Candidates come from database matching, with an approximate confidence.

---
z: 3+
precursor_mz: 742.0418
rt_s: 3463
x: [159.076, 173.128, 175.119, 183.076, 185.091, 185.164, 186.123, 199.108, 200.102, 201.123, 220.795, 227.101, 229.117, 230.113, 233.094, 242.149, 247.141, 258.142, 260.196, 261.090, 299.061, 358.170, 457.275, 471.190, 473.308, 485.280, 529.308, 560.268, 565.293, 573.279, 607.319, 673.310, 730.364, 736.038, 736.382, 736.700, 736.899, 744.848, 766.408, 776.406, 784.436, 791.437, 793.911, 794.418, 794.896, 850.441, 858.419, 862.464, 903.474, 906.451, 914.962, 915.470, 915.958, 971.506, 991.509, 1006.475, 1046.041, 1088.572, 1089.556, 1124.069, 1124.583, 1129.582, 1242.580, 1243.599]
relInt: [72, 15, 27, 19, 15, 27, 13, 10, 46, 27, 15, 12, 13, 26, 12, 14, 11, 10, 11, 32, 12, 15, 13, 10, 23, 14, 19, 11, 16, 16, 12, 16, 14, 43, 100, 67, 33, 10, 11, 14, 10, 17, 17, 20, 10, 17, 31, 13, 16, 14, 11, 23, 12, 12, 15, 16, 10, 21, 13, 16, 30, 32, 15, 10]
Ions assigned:
mz,ion
736.04,prec-H2O^3+
175.12,y1
1088.57,y10
794.42,y14^2+ isotope
791.44,y7
793.91,y14^2+
673.31,b12-NH3^2+
991.51,y9
862.46,y8
607.32,y5
560.27,b10-NH3^2+
Sequences that fit:
1. QDSGHLDLRNPEAALSPTFR: 90%
Mods: none | Calculated monoisotopic mass: 2223.1032 Da | Mass error: +0.1 ppm | Bond coverage: 7 of 19 | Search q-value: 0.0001 | Protein match: N(6)-adenosine-methyltransferase catalytic subunit METTL3 (METTL3, Q86U44) | Precursor neutral mass: 2223.104 Da | Residues whose order the peaks leave open: Q1-L6, D7-N10, A14-L15, S16-F19

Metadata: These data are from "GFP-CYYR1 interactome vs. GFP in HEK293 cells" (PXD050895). This sample is of Homo sapiens origin. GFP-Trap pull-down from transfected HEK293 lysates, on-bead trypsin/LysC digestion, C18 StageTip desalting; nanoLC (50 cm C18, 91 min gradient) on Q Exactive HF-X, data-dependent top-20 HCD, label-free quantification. Sample conditions: strain: HEK293; material: cell lysate; extract: GFP-Trap affinity pull-down. Proteolysis: trypsin. Mass spectrometer: Q Exactive HF-X. Fragmentation method: HCD.